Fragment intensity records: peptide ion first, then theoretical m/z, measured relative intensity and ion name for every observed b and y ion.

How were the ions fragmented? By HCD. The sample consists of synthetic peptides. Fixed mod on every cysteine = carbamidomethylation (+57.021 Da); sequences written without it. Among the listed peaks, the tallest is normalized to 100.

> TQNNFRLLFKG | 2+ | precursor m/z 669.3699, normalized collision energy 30
204.134 74 y2
230.114 66 b2
344.156 8 b3
351.203 42 y3
367.240 3 y6^2
381.188 6 b6^2
437.730 16 b7^2
464.287 7 y4
494.272 11 b8^2
554.817 16 y9^2
567.806 6 b9^2
577.371 6 y5
618.846 14 y10^2
631.854 10 b10^2
733.472 11 y6
761.369 16 b6
874.453 18 b7
880.540 13 y7
987.537 89 b8
994.583 16 y8
1108.626 71 y9
1134.605 100 b9

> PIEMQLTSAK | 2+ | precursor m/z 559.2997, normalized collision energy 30
147.113 7 y1
211.144 30 b2
218.150 3 y2
305.182 10 y3
340.187 17 b3
406.230 12 y4
471.227 4 b4
510.773 1 y9^2
519.314 8 y5
599.286 5 b5
647.372 9 y6
712.370 3 b6
778.413 30 y7
907.455 100 y8
1020.539 31 y9

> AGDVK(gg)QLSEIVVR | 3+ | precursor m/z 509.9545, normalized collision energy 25
129.066 10 b2
175.119 12 y1
243.674 7 y4^2
244.093 20 b3
274.187 15 y2
343.161 8 b4
351.711 6 y6^2
357.182 5 b6^2
373.256 57 y3
413.725 10 b7^2
457.241 12 b8^2
472.282 4 y8^2
486.340 61 y4
521.762 5 b9^2
578.304 4 b10^2
585.299 19 b5
593.351 37 y9^2
615.382 65 y5
642.885 17 y10^2
700.399 15 y11^2
702.414 100 y6
713.358 43 b6
728.910 15 y12^2
815.499 19 y7
826.442 18 b7
913.474 6 b8
943.557 7 y8
1042.516 16 b9

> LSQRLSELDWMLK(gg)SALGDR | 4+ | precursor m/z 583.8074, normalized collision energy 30
175.119 12 y1
201.123 16 b2
230.629 3 y4^2
243.145 5 b4^2
299.687 2 b5^2
325.186 3 y8^3
343.203 2 b6^2
347.167 48 y3
407.725 6 b7^2
430.733 23 y7^2
460.251 43 y4
464.267 3 b8^2
485.283 6 b4
487.275 36 y8^2
521.780 15 b9^2
531.289 36 y5
552.795 20 y9^2
572.303 4 b13^3
598.367 4 b5
601.314 8 b14^3
614.820 18 b10^2
618.321 100 y6
645.835 17 y10^2
680.340 7 b11^2
685.399 8 b6
703.348 14 y11^2
711.369 7 y17^3
736.882 5 b12^2
740.379 31 y18^3
759.890 4 y12^2
814.442 34 b7
824.412 3 y13^2
860.458 38 y7
927.526 6 b8
973.543 24 y8
1042.553 30 b9
1104.583 8 y9
1228.632 9 b10
1290.662 2 y10
1359.673 8 b11
1472.757 3 b12

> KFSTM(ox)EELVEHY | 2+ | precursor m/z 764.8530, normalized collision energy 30
182.081 6 y1
276.171 22 b2
319.140 100 y2
363.203 6 b3
448.183 32 y3
464.250 2 b4
491.731 3 b8^2
533.232 3 y8^2
541.265 1 b9^2
547.251 17 y4
583.755 2 y9^2
611.286 4 b5
660.335 21 y5
674.316 38 b11^2
700.806 4 y11^2
740.328 5 b6
789.378 9 y6
869.371 13 b7
918.420 13 y7
982.455 20 b8
1065.456 6 y8
1081.523 20 b9
1166.503 7 y9
1210.566 40 b10
1253.535 21 y10
1400.604 7 y11

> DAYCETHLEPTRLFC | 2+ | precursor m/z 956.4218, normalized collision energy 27
179.048 11 y1
187.071 3 b2
326.117 8 y2
350.135 10 b3
439.201 2 y3
510.165 6 b4
586.798 12 y9^2
595.302 5 y4
637.322 8 y10^2
639.208 6 b5
696.350 2 y5
701.843 5 y11^2
737.325 17 b12^2
740.256 8 b6
781.858 28 y12^2
793.403 100 y6
793.867 29 b13^2
863.390 27 y13^2
867.401 57 b14^2
877.315 26 b7
898.908 27 y14^2
922.445 56 y7
990.399 34 b8
1035.529 35 y8
1119.441 49 b9
1172.588 25 y9
1273.636 16 y10
1402.678 7 y11
1562.709 5 y12
1586.727 2 b13
1733.795 2 b14

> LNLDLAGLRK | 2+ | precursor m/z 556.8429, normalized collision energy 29
147.113 7 y1
228.134 100 b2
303.214 5 y2
329.224 6 y6^2
341.218 12 b3
386.737 4 y7^2
443.279 37 y8^2
456.245 24 b4
473.319 35 y4
483.790 1 b9^2
500.301 51 y9^2
544.357 61 y5
569.329 5 b5
657.441 56 y6
772.468 79 y7
885.552 73 y8
966.573 4 b9
999.595 16 y9

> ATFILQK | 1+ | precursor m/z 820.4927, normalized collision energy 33
147.113 15 y1
173.092 5 b2
275.171 40 y2
320.160 75 b3
388.255 69 y3
433.245 100 b4
501.340 22 y4
546.329 24 b5
648.408 15 y5
674.387 5 b6
749.456 4 y6

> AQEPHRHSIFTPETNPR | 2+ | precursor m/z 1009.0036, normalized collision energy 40
175.119 38 y1
200.103 56 b2
272.172 100 y2
329.146 23 b3
386.215 18 y3
426.198 3 b4
472.228 27 b8^2
487.262 94 y4
528.770 15 b9^2
563.257 12 b5
602.305 13 b10^2
616.305 4 y5
649.828 4 y11^2
652.828 8 b11^2
701.355 4 b12^2
713.358 58 y6
719.358 50 b6
727.879 13 y12^2
765.876 6 b13^2
796.408 12 y13^2
814.405 26 y7
844.934 72 y14^2
856.417 9 b7
873.421 6 b15^2
909.456 4 y15^2
943.449 14 b8
961.474 40 y8
1056.533 12 b9
1074.558 26 y9
1161.590 55 y10
1203.602 12 b10
1298.649 69 y11
1304.649 9 b11
1530.745 10 b13
1745.835 6 b15

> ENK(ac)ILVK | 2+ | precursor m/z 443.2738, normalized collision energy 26
147.113 100 y1
244.093 4 b2
246.181 72 y2
321.731 9 y5^2
359.265 98 y3
378.753 7 y6^2
414.198 11 b3
472.349 55 y4
527.282 5 b4
640.366 3 b5
642.455 39 y5
756.498 12 y6

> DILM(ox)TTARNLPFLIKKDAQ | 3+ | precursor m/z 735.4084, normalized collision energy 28
147.076 100 y1
218.114 6 y2
229.118 34 b2
342.202 12 b3
459.739 3 b8^2
461.235 6 y4
489.238 6 b4
516.761 22 b9^2
530.313 31 y9^2
573.303 16 b10^2
589.330 9 y5
621.829 3 b11^2
702.414 12 y6
807.970 9 y14^2
815.499 6 y7
858.494 19 y15^2
932.011 22 y16^2
962.567 3 y8
988.554 16 y17^2
994.056 3 b17^2
1029.574 6 b18^2
1032.514 9 b9
1059.620 22 y9
1145.598 12 b10

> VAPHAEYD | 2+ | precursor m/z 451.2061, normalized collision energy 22
134.045 37 y1
171.113 60 b2
297.108 27 y2
303.156 3 b6^2
366.153 22 y6^2
384.687 10 b7^2
401.672 3 y7^2
405.224 4 b4
476.262 4 b5
497.188 2 y4
605.304 30 b6
634.247 4 y5
731.299 100 y6
768.367 28 b7
802.337 15 y7